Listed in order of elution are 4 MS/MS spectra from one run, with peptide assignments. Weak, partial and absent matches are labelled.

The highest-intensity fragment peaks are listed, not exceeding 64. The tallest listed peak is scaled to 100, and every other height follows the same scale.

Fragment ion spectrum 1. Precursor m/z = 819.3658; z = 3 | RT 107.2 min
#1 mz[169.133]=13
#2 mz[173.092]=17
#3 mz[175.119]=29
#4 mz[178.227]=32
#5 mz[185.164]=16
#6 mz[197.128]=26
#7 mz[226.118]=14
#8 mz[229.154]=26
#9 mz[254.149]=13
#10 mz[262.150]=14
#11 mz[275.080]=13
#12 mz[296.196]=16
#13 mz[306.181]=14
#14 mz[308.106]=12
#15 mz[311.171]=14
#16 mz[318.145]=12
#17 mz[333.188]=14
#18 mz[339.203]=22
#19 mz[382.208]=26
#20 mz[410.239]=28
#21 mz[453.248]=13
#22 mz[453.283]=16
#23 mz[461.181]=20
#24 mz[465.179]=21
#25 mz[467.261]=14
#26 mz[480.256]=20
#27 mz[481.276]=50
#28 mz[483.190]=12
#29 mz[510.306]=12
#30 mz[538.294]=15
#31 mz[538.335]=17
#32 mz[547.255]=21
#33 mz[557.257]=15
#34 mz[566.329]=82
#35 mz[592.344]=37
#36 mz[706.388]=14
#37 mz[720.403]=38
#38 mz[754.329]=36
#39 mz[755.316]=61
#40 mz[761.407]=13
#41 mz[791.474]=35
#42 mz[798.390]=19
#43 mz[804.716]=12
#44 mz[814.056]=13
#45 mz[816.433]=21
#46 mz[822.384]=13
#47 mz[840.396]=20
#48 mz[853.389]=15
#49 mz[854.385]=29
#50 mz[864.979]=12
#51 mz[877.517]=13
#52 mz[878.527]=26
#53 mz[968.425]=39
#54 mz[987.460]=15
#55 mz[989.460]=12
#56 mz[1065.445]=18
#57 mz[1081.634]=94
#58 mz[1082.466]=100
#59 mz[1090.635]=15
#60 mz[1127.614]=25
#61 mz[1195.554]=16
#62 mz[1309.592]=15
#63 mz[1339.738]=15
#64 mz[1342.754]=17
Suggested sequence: FSTM[Oxidation]PFLFC[Carbamidomethyl]NINNVC[Carbamidomethyl]N[Deamidated]FASR 60%; FSTM[Oxidation]PFLFC[Carbamidomethyl]NINN[Deamidated]VC[Carbamidomethyl]NFASR 35%
The doubt is over which residue is modified.
Organism: Homo sapiens
Ion assignments (best match):
#1 mz[169.133]=13 (unassigned)
#2 mz[173.092]=17 (unassigned)
#3 mz[175.119]=29 (y1)
#4 mz[178.227]=32 (unassigned)
#5 mz[185.164]=16 (unassigned)
#6 mz[197.128]=26 (unassigned)
#7 mz[226.118]=14 (unassigned)
#8 mz[229.154]=26 (unassigned)
#9 mz[254.149]=13 (unassigned)
#10 mz[262.150]=14 (y2)
#11 mz[275.080]=13 (unassigned)
#12 mz[296.196]=16 (unassigned)
#13 mz[306.181]=14 (unassigned)
#14 mz[308.106]=12 (unassigned)
#15 mz[311.171]=14 (unassigned)
#16 mz[318.145]=12 (b3-H2O)
#17 mz[333.188]=14 (y3)
#18 mz[339.203]=22 (unassigned)
#19 mz[382.208]=26 (unassigned)
#20 mz[410.239]=28 (unassigned)
#21 mz[453.248]=13 (unassigned)
#22 mz[453.283]=16 (unassigned)
#23 mz[461.181]=20 (unassigned)
#24 mz[465.179]=21 (b4-H2O)
#25 mz[467.261]=14 (unassigned)
#26 mz[480.256]=20 (y4)
#27 mz[481.276]=50 (unassigned)
#28 mz[483.190]=12 (b4)
#29 mz[510.306]=12 (unassigned)
#30 mz[538.294]=15 (unassigned)
#31 mz[538.335]=17 (unassigned)
#32 mz[547.255]=21 (unassigned)
#33 mz[557.257]=15 (unassigned)
#34 mz[566.329]=82 (unassigned)
#35 mz[592.344]=37 (unassigned)
#36 mz[706.388]=14 (unassigned)
#37 mz[720.403]=38 (unassigned)
#38 mz[754.329]=36 (unassigned)
#39 mz[755.316]=61 (y6)
#40 mz[761.407]=13 (unassigned)
#41 mz[791.474]=35 (unassigned)
#42 mz[798.390]=19 (unassigned)
#43 mz[804.716]=12 (unassigned)
#44 mz[814.056]=13 (unassigned)
#45 mz[816.433]=21 (unassigned)
#46 mz[822.384]=13 (b7-H2O)
#47 mz[840.396]=20 (b7)
#48 mz[853.389]=15 (unassigned)
#49 mz[854.385]=29 (y7)
#50 mz[864.979]=12 (unassigned)
#51 mz[877.517]=13 (unassigned)
#52 mz[878.527]=26 (unassigned)
#53 mz[968.425]=39 (y8)
#54 mz[987.460]=15 (b8)
#55 mz[989.460]=12 (unassigned)
#56 mz[1065.445]=18 (y9-NH3)
#57 mz[1081.634]=94 (unassigned)
#58 mz[1082.466]=100 (y9)
#59 mz[1090.635]=15 (unassigned)
#60 mz[1127.614]=25 (unassigned)
#61 mz[1195.554]=16 (y10)
#62 mz[1309.592]=15 (y11)
#63 mz[1339.738]=15 (unassigned)
#64 mz[1342.754]=17 (unassigned)

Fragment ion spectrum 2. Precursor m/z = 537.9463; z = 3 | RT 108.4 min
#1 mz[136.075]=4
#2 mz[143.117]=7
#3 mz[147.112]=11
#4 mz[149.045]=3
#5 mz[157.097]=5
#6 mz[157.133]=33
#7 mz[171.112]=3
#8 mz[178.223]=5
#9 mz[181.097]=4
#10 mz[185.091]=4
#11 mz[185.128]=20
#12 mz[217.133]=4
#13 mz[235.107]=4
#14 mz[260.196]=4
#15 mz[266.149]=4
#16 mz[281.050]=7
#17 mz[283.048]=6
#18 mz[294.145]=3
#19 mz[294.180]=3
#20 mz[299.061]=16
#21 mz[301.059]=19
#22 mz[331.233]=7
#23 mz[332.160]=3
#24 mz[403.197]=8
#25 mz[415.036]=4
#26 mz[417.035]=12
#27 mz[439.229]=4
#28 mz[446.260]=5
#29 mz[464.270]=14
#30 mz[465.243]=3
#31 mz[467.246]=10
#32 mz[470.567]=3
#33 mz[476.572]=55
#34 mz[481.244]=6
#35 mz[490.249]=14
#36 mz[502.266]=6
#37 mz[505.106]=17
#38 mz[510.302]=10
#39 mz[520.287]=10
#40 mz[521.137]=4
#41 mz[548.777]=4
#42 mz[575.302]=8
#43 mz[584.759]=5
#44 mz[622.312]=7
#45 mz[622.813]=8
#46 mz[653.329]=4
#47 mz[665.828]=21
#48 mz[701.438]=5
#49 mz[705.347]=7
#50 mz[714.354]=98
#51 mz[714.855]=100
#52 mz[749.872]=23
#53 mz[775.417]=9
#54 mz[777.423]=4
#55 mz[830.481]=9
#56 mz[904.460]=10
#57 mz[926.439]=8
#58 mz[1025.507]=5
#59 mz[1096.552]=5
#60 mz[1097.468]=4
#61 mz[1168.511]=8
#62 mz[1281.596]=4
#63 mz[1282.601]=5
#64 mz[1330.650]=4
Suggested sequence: IAPSFAVESIEDALK and a sodium ion in place of a proton (+21.982 Da), position not fixed by the fragments 90%
Organism: Homo sapiens
Ion assignments:
#1 mz[136.075]=4 (unassigned)
#2 mz[143.117]=7 (unassigned)
#3 mz[147.112]=11 (y1)
#4 mz[149.045]=3 (unassigned)
#5 mz[157.097]=5 (unassigned)
#6 mz[157.133]=33 (a2)
#7 mz[171.112]=3 (unassigned)
#8 mz[178.223]=5 (unassigned)
#9 mz[181.097]=4 (unassigned)
#10 mz[185.091]=4 (unassigned)
#11 mz[185.128]=20 (b2)
#12 mz[217.133]=4 (unassigned)
#13 mz[235.107]=4 (unassigned)
#14 mz[260.196]=4 (y2)
#15 mz[266.149]=4 (unassigned)
#16 mz[281.050]=7 (unassigned)
#17 mz[283.048]=6 (unassigned)
#18 mz[294.145]=3 (unassigned)
#19 mz[294.180]=3 (unassigned)
#20 mz[299.061]=16 (unassigned)
#21 mz[301.059]=19 (unassigned)
#22 mz[331.233]=7 (y3)
#23 mz[332.160]=3 (internal PSF)
#24 mz[403.197]=8 (internal APSF)
#25 mz[415.036]=4 (unassigned)
#26 mz[417.035]=12 (unassigned)
#27 mz[439.229]=4 (unassigned)
#28 mz[446.260]=5 (y4)
#29 mz[464.270]=14 (unassigned)
#30 mz[465.243]=3 (unassigned)
#31 mz[467.246]=10 (unassigned)
#32 mz[470.567]=3 (unassigned)
#33 mz[476.572]=55 (y13 3+)
#34 mz[481.244]=6 (unassigned)
#35 mz[490.249]=14 (unassigned)
#36 mz[502.266]=6 (internal PSFAV)
#37 mz[505.106]=17 (unassigned)
#38 mz[510.302]=10 (unassigned)
#39 mz[520.287]=10 (unassigned)
#40 mz[521.137]=4 (unassigned)
#41 mz[548.777]=4 (y10 2+)
#42 mz[575.302]=8 (y5)
#43 mz[584.759]=5 (unassigned)
#44 mz[622.312]=7 (y11 2+)
#45 mz[622.813]=8 (y11 2+ 13C)
#46 mz[653.329]=4 (unassigned)
#47 mz[665.828]=21 (y12 2+)
#48 mz[701.438]=5 (unassigned)
#49 mz[705.347]=7 (y13-H2O 2+)
#50 mz[714.354]=98 (y13 2+)
#51 mz[714.855]=100 (y13 2+ 13C)
#52 mz[749.872]=23 (y14 2+)
#53 mz[775.417]=9 (y7)
#54 mz[777.423]=4 (unassigned)
#55 mz[830.481]=9 (unassigned)
#56 mz[904.460]=10 (unassigned)
#57 mz[926.439]=8 (y8)
#58 mz[1025.507]=5 (y9)
#59 mz[1096.552]=5 (y10)
#60 mz[1097.468]=4 (unassigned)
#61 mz[1168.511]=8 (unassigned)
#62 mz[1281.596]=4 (b12)
#63 mz[1282.601]=5 (b12 13C)
#64 mz[1330.650]=4 (y12)

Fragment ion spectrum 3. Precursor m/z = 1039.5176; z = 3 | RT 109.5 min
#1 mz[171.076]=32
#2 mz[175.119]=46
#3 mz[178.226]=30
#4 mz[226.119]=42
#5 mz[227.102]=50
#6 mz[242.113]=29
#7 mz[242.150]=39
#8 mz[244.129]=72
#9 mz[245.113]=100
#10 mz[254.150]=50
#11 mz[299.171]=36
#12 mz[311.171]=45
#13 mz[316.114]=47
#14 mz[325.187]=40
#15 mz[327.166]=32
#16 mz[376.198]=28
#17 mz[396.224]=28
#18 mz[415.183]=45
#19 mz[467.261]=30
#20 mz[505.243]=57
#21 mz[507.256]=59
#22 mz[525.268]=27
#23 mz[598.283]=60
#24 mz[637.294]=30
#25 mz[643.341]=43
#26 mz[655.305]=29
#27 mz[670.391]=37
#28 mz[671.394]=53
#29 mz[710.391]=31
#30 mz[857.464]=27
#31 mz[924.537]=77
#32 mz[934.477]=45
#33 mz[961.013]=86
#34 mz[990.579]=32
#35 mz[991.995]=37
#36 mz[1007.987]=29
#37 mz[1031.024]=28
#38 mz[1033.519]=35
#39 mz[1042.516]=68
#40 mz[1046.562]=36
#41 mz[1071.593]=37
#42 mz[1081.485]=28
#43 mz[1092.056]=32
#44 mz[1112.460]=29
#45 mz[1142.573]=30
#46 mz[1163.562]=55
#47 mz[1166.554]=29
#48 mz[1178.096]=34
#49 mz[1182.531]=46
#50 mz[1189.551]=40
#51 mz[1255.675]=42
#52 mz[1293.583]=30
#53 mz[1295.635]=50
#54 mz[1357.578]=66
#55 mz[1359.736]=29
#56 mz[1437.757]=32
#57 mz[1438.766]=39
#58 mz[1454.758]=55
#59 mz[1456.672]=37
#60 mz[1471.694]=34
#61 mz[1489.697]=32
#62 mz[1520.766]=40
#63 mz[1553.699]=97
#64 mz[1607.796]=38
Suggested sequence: GEEVISFATVTDSTSAYSSLLTFHLSTPR 90%
PTMs: none | Organism: Homo sapiens
Ion assignments:
#1 mz[171.076]=32 (unassigned)
#2 mz[175.119]=46 (y1)
#3 mz[178.226]=30 (unassigned)
#4 mz[226.119]=42 (unassigned)
#5 mz[227.102]=50 (unassigned)
#6 mz[242.113]=29 (unassigned)
#7 mz[242.150]=39 (unassigned)
#8 mz[244.129]=72 (unassigned)
#9 mz[245.113]=100 (unassigned)
#10 mz[254.150]=50 (unassigned)
#11 mz[299.171]=36 (unassigned)
#12 mz[311.171]=45 (unassigned)
#13 mz[316.114]=47 (b3)
#14 mz[325.187]=40 (unassigned)
#15 mz[327.166]=32 (unassigned)
#16 mz[376.198]=28 (unassigned)
#17 mz[396.224]=28 (unassigned)
#18 mz[415.183]=45 (b4)
#19 mz[467.261]=30 (unassigned)
#20 mz[505.243]=57 (unassigned)
#21 mz[507.256]=59 (unassigned)
#22 mz[525.268]=27 (unassigned)
#23 mz[598.283]=60 (unassigned)
#24 mz[637.294]=30 (unassigned)
#25 mz[643.341]=43 (unassigned)
#26 mz[655.305]=29 (unassigned)
#27 mz[670.391]=37 (unassigned)
#28 mz[671.394]=53 (unassigned)
#29 mz[710.391]=31 (y6)
#30 mz[857.464]=27 (y7)
#31 mz[924.537]=77 (unassigned)
#32 mz[934.477]=45 (y17 2+)
#33 mz[961.013]=86 (unassigned)
#34 mz[990.579]=32 (unassigned)
#35 mz[991.995]=37 (y18 2+)
#36 mz[1007.987]=29 (unassigned)
#37 mz[1031.024]=28 (unassigned)
#38 mz[1033.519]=35 (b10)
#39 mz[1042.516]=68 (y19 2+)
#40 mz[1046.562]=36 (unassigned)
#41 mz[1071.593]=37 (y9)
#42 mz[1081.485]=28 (unassigned)
#43 mz[1092.056]=32 (y20 2+)
#44 mz[1112.460]=29 (unassigned)
#45 mz[1142.573]=30 (y21 2+)
#46 mz[1163.562]=55 (unassigned)
#47 mz[1166.554]=29 (unassigned)
#48 mz[1178.096]=34 (y22 2+)
#49 mz[1182.531]=46 (unassigned)
#50 mz[1189.551]=40 (unassigned)
#51 mz[1255.675]=42 (unassigned)
#52 mz[1293.583]=30 (unassigned)
#53 mz[1295.635]=50 (unassigned)
#54 mz[1357.578]=66 (unassigned)
#55 mz[1359.736]=29 (unassigned)
#56 mz[1437.757]=32 (unassigned)
#57 mz[1438.766]=39 (unassigned)
#58 mz[1454.758]=55 (unassigned)
#59 mz[1456.672]=37 (unassigned)
#60 mz[1471.694]=34 (unassigned)
#61 mz[1489.697]=32 (unassigned)
#62 mz[1520.766]=40 (unassigned)
#63 mz[1553.699]=97 (unassigned)
#64 mz[1607.796]=38 (unassigned)

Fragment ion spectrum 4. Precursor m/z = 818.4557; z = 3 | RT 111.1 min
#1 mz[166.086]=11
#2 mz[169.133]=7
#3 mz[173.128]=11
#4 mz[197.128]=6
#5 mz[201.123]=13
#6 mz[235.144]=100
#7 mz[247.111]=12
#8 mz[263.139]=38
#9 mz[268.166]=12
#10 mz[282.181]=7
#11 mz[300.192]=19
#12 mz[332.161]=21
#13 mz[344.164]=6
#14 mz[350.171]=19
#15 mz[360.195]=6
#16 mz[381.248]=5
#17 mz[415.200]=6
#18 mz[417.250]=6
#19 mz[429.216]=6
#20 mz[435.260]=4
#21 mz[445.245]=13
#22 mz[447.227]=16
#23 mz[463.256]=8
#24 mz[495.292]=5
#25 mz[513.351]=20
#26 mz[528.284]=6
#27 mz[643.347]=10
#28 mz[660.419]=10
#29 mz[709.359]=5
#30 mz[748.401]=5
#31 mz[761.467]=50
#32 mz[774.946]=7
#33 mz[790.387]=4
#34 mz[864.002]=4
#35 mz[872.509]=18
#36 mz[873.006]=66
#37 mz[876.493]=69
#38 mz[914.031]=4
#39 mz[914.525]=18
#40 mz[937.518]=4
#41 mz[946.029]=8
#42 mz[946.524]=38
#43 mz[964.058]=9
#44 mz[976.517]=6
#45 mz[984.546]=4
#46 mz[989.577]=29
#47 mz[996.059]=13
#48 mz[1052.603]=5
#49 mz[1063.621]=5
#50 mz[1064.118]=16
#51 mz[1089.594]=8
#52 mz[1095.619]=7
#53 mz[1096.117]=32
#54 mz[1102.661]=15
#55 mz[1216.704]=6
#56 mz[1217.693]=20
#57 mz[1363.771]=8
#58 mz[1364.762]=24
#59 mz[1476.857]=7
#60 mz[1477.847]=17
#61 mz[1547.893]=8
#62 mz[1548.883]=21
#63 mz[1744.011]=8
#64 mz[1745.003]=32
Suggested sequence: YVSLVM[Oxidation]PVALFN[Deamidated]LIDTFPLRK 98%
PTMs: oxidation on M6 and deamidation on N12 | Organism: Homo sapiens
Ion assignments:
#1 mz[166.086]=11 (unassigned)
#2 mz[169.133]=7 (internal PV-CO)
#3 mz[173.128]=11 (internal SL-CO)
#4 mz[197.128]=6 (internal PV)
#5 mz[201.123]=13 (internal SL)
#6 mz[235.144]=100 (a2)
#7 mz[247.111]=12 (internal VM[Oxidation])
#8 mz[263.139]=38 (b2)
#9 mz[268.166]=12 (internal PVA)
#10 mz[282.181]=7 (internal VSL-H2O)
#11 mz[300.192]=19 (internal VSL)
#12 mz[332.161]=21 (b3-H2O)
#13 mz[344.164]=6 (internal VM[Oxidation]P)
#14 mz[350.171]=19 (b3)
#15 mz[360.195]=6 (internal LVM[Oxidation])
#16 mz[381.248]=5 (internal PVAL)
#17 mz[415.200]=6 (internal M[Oxidation]PVA)
#18 mz[417.250]=6 (unassigned)
#19 mz[429.216]=6 (unassigned)
#20 mz[435.260]=4 (a4)
#21 mz[445.245]=13 (b4-H2O)
#22 mz[447.227]=16 (internal SLVM[Oxidation])
#23 mz[463.256]=8 (b4)
#24 mz[495.292]=5 (y8 2+)
#25 mz[513.351]=20 (y4)
#26 mz[528.284]=6 (unassigned)
#27 mz[643.347]=10 (internal PVALFN[Deamidated])
#28 mz[660.419]=10 (y5)
#29 mz[709.359]=5 (b6)
#30 mz[748.401]=5 (unassigned)
#31 mz[761.467]=50 (y6)
#32 mz[774.946]=7 (y13 2+)
#33 mz[790.387]=4 (unassigned)
#34 mz[864.002]=4 (y15-H2O 2+)
#35 mz[872.509]=18 (unassigned)
#36 mz[873.006]=66 (y15 2+)
#37 mz[876.493]=69 (y7)
#38 mz[914.031]=4 (unassigned)
#39 mz[914.525]=18 (y16-CH4SO 2+)
#40 mz[937.518]=4 (y16-H2O 2+)
#41 mz[946.029]=8 (unassigned)
#42 mz[946.524]=38 (y16 2+)
#43 mz[964.058]=9 (y17-CH4SO 2+)
#44 mz[976.517]=6 (b9)
#45 mz[984.546]=4 (unassigned)
#46 mz[989.577]=29 (y8)
#47 mz[996.059]=13 (y17 2+)
#48 mz[1052.603]=5 (y18 2+)
#49 mz[1063.621]=5 (unassigned)
#50 mz[1064.118]=16 (y19-CH4SO 2+)
#51 mz[1089.594]=8 (b10)
#52 mz[1095.619]=7 (unassigned)
#53 mz[1096.117]=32 (y19 2+)
#54 mz[1102.661]=15 (y9)
#55 mz[1216.704]=6 (unassigned)
#56 mz[1217.693]=20 (y10)
#57 mz[1363.771]=8 (unassigned)
#58 mz[1364.762]=24 (y11)
#59 mz[1476.857]=7 (unassigned)
#60 mz[1477.847]=17 (y12)
#61 mz[1547.893]=8 (unassigned)
#62 mz[1548.883]=21 (y13)
#63 mz[1744.011]=8 (unassigned)
#64 mz[1745.003]=32 (y15)

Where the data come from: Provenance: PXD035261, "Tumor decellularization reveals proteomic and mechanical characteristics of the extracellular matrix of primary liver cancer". The sample was taken from Homo sapiens. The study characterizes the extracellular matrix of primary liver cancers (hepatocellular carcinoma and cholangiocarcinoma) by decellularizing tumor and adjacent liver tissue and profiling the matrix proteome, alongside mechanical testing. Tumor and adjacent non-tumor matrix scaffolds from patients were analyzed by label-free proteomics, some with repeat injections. The digesting enzyme was trypsin. Run on Orbitrap Fusion Lumos, fragmented with HCD.